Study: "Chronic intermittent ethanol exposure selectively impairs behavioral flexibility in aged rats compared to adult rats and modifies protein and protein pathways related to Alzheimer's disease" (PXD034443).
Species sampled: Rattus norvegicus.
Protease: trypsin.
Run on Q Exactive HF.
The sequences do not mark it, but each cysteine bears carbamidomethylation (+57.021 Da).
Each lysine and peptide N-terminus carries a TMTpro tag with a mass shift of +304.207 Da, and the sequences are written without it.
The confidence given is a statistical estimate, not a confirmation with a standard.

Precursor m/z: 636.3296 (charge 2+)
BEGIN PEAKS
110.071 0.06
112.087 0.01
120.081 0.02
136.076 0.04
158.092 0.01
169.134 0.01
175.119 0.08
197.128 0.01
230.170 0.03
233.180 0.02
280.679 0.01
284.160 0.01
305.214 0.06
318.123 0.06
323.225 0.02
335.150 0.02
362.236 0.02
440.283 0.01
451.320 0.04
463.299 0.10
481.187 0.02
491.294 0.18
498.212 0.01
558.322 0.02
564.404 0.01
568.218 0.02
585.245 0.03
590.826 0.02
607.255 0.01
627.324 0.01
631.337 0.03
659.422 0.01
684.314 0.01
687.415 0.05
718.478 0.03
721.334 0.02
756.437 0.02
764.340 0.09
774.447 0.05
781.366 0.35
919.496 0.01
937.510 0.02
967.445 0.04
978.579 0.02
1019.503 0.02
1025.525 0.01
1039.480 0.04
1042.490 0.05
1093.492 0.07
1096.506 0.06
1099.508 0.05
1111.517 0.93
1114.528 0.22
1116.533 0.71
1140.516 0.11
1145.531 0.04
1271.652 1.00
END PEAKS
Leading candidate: WPVSYCR
Posterior probability: 0.99
Other candidates: nothing close
Elemental formula: C52[13C]7H87N13[15N]2O14S
Error: -0.5 ppm
Backbone bonds with an ion: 6 of 6
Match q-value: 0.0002
Protein match: Saccharopine dehydrogenase-like oxidoreductase (Sccpdh, Q6AY30)
Taxon: Rattus norvegicus
Peak annotations: 175.119 y1, 335.150 y2, 498.212 y3, 585.245 y4, 684.314 y5, 781.366 y6, 491.294 b1, 687.415 b3, 774.447 b4, 937.510 b5, 158.092 y1-NH3, 318.123 y2-NH3, 481.187 y3-NH3, 568.218 y4-NH3, 764.340 y6-NH3, 756.437 b4-H2O, 919.496 b5-H2O, 463.299 a1, 659.422 a3, 627.324 p-H2O^2+, 1271.652 p, 284.160 internal PVS, 607.255 internal PVSYC, 112.087 R-NH3 immonium, 136.076 Y immonium, 305.214 whole tag